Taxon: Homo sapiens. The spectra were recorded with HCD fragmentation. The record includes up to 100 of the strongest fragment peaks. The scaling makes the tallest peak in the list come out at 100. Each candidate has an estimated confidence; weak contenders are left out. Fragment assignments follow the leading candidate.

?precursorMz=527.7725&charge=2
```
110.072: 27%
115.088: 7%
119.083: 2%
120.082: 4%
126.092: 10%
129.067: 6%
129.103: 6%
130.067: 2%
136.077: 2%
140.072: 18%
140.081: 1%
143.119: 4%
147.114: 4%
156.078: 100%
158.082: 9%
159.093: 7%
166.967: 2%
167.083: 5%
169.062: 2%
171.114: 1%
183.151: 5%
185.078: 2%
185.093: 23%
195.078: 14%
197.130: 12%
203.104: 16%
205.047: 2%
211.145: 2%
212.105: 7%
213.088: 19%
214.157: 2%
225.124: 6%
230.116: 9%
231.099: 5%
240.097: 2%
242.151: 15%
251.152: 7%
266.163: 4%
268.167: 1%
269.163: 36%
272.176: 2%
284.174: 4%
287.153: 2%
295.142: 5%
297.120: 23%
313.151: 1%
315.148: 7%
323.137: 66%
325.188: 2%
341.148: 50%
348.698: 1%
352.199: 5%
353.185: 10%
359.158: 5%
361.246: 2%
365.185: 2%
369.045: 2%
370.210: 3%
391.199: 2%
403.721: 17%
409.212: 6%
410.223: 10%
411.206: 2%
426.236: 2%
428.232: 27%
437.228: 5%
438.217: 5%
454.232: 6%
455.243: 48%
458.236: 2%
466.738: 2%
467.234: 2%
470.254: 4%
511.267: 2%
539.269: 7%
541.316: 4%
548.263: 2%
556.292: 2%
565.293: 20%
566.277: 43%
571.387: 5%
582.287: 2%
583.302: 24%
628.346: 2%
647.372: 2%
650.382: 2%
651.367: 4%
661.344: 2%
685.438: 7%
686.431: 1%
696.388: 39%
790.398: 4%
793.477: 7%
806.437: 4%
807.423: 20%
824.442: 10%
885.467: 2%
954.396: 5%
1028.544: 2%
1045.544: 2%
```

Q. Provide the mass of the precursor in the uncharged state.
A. The value is 1053.530 Da, the product of (m/z − 1.00728) and 2.

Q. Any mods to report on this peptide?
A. The answer is no.

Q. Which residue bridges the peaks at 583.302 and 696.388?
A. Gap of 113.086 observed, consistent with residue mass 113.084 for leucine or isoleucine (L/I).

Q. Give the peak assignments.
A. 156.078 [y1 +H]; 269.163 [y2 +L]; 455.243 [y3 +W]; 583.302 [y4 +Q]; 696.388 [y5 +L]; 348.698 [y5^2]; 824.442 [y6 +Q]; 231.099 [b2 +ET]; 359.158 [b3 +Q]; 251.152 [y2-H2O]; 437.228 [y3-H2O]; 565.293 [y4-H2O]; 566.277 [y4-NH3]; 807.423 [y6-NH3]; 213.088 [b2-H2O]; 341.148 [b3-H2O]; 454.232 [b4-H2O]; 582.287 [b5-H2O]; 203.104 [a2]; 212.105 [TQ-H2O internal]; 214.157 [QL-CO internal]; 230.116 [TQ internal]; 242.151 [QL internal]; 287.153 [QW-CO internal]; 315.148 [QW internal]; 370.210 [QLQ internal]; 428.232 [LQW internal]; 541.316 [LQWL internal]; 556.292 [QLQW internal]; 110.072 [H immonium]; 159.093 [W immonium]

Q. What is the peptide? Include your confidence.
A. ETQLQWLH, probability 99%

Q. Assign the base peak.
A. You are looking at y1 at m/z 156.078, which corresponds to the last residue (H), charge 1+.

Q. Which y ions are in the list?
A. y1, y2, y3, y4, y5 and y6.

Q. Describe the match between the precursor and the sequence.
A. The m/z should be 527.7694 in theory, so the error is +5.8 ppm.

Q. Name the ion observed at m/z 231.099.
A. The signal at m/z 231.099 corresponds to b2, namely the first 2 residues (ET), charge 1+.